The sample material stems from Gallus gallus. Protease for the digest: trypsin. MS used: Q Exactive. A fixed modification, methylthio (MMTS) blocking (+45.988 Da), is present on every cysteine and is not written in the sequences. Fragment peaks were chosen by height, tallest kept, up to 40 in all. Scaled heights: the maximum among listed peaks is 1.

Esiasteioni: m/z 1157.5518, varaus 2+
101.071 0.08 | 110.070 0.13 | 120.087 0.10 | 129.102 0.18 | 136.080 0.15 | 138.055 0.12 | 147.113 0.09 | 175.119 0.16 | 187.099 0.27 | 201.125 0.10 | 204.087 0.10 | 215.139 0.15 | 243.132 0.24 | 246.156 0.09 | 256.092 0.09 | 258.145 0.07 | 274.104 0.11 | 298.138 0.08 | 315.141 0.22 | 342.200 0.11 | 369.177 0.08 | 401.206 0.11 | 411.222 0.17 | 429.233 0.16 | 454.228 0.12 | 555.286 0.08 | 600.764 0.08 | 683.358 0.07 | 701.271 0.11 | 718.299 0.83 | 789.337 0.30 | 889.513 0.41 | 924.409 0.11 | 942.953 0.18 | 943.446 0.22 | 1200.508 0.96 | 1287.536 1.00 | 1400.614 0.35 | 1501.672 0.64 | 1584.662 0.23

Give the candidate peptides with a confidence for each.
LEVSVDGLTLSPNAEAPPCEAR (prob. 99%)

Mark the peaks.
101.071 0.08 none | 110.070 0.13 none | 120.087 0.10 none | 129.102 0.18 none | 136.080 0.15 none | 138.055 0.12 none | 147.113 0.09 none | 175.119 0.16 y1 | 187.099 0.27 none | 201.125 0.10 int. LS | 204.087 0.10 none | 215.139 0.15 a2 | 243.132 0.24 b2 | 246.156 0.09 y2 | 256.092 0.09 none | 258.145 0.07 none | 274.104 0.11 none | 298.138 0.08 int. EAP | 315.141 0.22 none | 342.200 0.11 b3 | 369.177 0.08 int. AEAP | 401.206 0.11 none | 411.222 0.17 b4-H2O | 429.233 0.16 b4 | 454.228 0.12 none | 555.286 0.08 none | 600.764 0.08 y11^2 | 683.358 0.07 none | 701.271 0.11 y6-NH3 | 718.299 0.83 y6 | 789.337 0.30 y7 | 889.513 0.41 none | 924.409 0.11 none | 942.953 0.18 none | 943.446 0.22 y18^2 | 1200.508 0.96 y11 | 1287.536 1.00 y12 | 1400.614 0.35 y13 | 1501.672 0.64 y14 | 1584.662 0.23 none

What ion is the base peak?
Peak m/z 1287.536 -> y12: the last 12 residues (SPNAEAPPCEAR), charge 1+.